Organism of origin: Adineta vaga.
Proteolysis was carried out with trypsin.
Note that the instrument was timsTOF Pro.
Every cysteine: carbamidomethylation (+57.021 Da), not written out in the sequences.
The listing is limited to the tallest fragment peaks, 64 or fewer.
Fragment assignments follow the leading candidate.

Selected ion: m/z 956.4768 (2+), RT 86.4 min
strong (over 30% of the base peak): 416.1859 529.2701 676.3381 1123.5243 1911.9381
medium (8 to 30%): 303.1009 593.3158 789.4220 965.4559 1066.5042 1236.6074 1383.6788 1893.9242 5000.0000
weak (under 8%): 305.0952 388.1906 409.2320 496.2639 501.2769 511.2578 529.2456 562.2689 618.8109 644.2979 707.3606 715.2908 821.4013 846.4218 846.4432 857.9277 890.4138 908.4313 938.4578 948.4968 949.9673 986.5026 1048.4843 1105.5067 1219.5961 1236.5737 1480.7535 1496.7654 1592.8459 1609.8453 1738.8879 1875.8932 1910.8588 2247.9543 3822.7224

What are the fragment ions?
303.1009 b2
388.1906 a3
409.2320 y3
416.1859 b3
496.2639 y4
501.2769 a4
511.2578 b4-H2O
529.2701 b4
562.2689 y11^2
593.3158 y5
618.8109 y12^2
676.3381 b5
707.3606 y6
789.4220 b6
821.4013 y7
846.4432 b7
908.4313 y8
965.4559 y9
986.5026 b9-H2O
1048.4843 y10-H2O
1066.5042 y10
1105.5067 y11-H2O
1123.5243 y11
1236.6074 y12
1383.6788 y13
1496.7654 y14
1609.8453 y15
1738.8879 y16
1911.9381 prec

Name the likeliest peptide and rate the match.
[Acetyl]-MELIFLGTGSNNPSPHR
ID confidence: 0.99

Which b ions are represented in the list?
b2, b3, b4, b5, b6 and b7.

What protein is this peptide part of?
Uncharacterized protein (XAT740_LOCUS56654, A0A816F9Q2, Adineta ricciae), residues 27 to 43; the same sequence is also encoded elsewhere (other genes: 6).

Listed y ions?
y3, y4, y5, y6, y7, y8, y9, y10, y11, y12, y13, y14, y15 and y16.

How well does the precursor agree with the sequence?
The calculated m/z equals 956.4727; accordingly, the error equals +4.3 ppm.